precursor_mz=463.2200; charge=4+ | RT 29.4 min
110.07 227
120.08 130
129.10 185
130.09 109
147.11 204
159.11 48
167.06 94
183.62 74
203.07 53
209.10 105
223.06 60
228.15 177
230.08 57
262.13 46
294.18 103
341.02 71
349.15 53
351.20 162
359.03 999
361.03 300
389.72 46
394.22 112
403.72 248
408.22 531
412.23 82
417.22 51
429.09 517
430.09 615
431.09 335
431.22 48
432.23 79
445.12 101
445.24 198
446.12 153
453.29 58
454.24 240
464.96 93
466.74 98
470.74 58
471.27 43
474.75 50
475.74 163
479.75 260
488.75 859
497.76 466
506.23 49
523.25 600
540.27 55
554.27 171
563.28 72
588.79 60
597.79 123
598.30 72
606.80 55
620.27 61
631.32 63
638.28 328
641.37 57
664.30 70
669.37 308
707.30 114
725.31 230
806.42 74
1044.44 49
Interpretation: RAPSSVAHTSMSDN(deam)GGFK, very strong, 99%
Chemical formula: C76H120N24O28S; Calculated monoisotopic mass: 1848.8425 Da; Error: +4.6 ppm; Matched intensity: 59%; Source protein: U5 small nuclear ribonucleoprotein TSSC4 (TSSC4, Q9Y5U2); Position in protein: 106-123; Taxon: Homo sapiens
Assignments: 147.11 (y1) | 294.18 (y2) | 351.20 (y3) | 408.22 (y4) | 523.25 (y5) | 262.13 (y5 2+) | 638.28 (y6) | 725.31 (y7) | 1044.44 (y10) | 228.15 (b2) | 412.23 (b4) | 669.37 (b7) | 806.42 (b8) | 403.72 (b8 2+) | 454.24 (b9 2+) | 497.76 (b10 2+) | 563.28 (b11 2+) | 606.80 (b12 2+) | 664.30 (b13 2+) | 129.10 (y1-H2O) | 130.09 (y1-NH3) | 506.23 (y5-NH3) | 620.27 (y6-H2O) | 707.30 (y7-H2O) | 394.22 (b4-H2O) | 445.24 (b9-H2O 2+) | 488.75 (b10-H2O 2+) | 554.27 (b11-H2O 2+) | 597.79 (b12-H2O 2+) | 641.37 (a7) | 203.07 (internal-SD) | 209.10 (internal-AH) | 230.08 (internal-N(deam)GG) | 110.07 (immonium H) | 120.08 (immonium F)

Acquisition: The sample analysed here came from Homo sapiens. Proteolysis: trypsin. The method of fragmentation was HCD.